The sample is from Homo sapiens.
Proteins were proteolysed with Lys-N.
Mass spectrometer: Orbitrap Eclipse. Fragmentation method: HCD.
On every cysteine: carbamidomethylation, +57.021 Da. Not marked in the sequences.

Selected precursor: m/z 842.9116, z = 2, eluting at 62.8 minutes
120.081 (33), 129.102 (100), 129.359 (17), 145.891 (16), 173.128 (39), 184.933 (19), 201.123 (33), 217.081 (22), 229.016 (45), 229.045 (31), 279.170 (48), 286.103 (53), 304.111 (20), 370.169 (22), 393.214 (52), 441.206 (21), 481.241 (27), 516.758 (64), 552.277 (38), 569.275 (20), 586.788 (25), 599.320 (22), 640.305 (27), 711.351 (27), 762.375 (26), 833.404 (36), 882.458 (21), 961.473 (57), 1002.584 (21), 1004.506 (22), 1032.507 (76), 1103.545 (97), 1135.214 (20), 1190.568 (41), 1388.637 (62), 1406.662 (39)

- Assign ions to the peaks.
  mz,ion
120.081,imm F
173.128,SL-CO internal
201.123,SL internal
217.081,SE internal
279.170,y2
286.103,SES-H2O internal
304.111,SES internal
370.169,PSGQ internal
393.214,b3
441.206,PSGQA internal
481.241,b10(2+)
516.758,b11(2+)
552.277,b12(2+)
586.788,b13-H2O(2+)
762.375,b7
833.404,b8
961.473,b10
1032.507,b11
1103.545,b12
1190.568,b13
1388.637,b15-H2O
1406.662,b15

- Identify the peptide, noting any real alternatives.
  * KYTPSGQAGAAASESLF - 99%

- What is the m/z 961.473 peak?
  That peak, m/z 961.473, is b10: the first 10 residues (KYTPSGQAGA), charge 1+.

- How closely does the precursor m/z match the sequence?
  The calculated m/z equals 842.9125; accordingly, the error equals -1.0 ppm.

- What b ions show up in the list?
  b3, b7, b8, b10, b11, b12, b13 and b15.